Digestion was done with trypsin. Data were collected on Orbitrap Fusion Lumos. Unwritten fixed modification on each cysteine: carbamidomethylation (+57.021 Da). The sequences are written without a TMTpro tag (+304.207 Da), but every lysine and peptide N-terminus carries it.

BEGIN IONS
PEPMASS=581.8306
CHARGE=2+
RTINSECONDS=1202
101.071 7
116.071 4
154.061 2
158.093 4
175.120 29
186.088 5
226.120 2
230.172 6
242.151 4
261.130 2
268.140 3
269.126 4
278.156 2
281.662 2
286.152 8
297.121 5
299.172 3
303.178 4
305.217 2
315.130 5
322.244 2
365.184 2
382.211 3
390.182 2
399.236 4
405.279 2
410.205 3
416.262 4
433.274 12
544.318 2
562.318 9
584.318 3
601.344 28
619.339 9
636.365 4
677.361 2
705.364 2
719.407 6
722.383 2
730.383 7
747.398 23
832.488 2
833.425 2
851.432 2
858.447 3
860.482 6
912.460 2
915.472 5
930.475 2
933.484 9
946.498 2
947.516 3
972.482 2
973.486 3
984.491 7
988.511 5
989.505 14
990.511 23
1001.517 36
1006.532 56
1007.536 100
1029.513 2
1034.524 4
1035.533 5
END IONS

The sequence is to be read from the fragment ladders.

Taking the precursor at m/z 581.8306 with its charge of 2+, we get a neutral mass of 1161.647 Da.

With water plus a proton (19.018) as the starting point, the y ladder from the C-terminus reads:
y1 175.120: +156.102 = R
y2 303.178: +128.058 = Q
y3 416.262: +113.084 = L/I
y4 544.318: +128.056 = Q
y5 601.344: +57.026 = G
y6 730.383: +129.039 = E
Beyond the last y ion, up to the whole peptide (MH+): 432.27 = Q with the terminal +304.21

Take a proton (1.007) as the start and read the b series from the N-terminus:
b1 433.274: +432.267 = Q with the terminal +304.21
b2 562.318: +129.044 = E
b3 619.339: +57.021 = G
b4 747.398: +128.059 = Q
b5 860.482: +113.084 = L/I
Going from the last b ion to the whole peptide (MH+ minus water): 284.16 = a gap consistent with Q + R

Match: QEGQLQR, calculated mass 1161.643 Da. The steps do not tell L from I, so the letters chosen there are not shown by the ladders.

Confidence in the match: 0.99
Fragment ions:
y(1)	175.120
y(2)	303.178
y(3)	416.262
y(4)	544.318
y(5)	601.344
y(6)	730.383
b(1)	433.274
b(2)	562.318
b(3)	619.339
b(4)	747.398
b(5)	860.482
y(1)-NH3	158.093
y(2)-NH3	286.152
y(3)-NH3	399.236
y(5)-NH3	584.318
a(1)	405.279
a(4)	719.407
a(5)	832.488
internal EGQ-H2O	297.121
internal GQL	299.172
internal EGQ	315.130
immonium Q	101.071
intact tag	305.217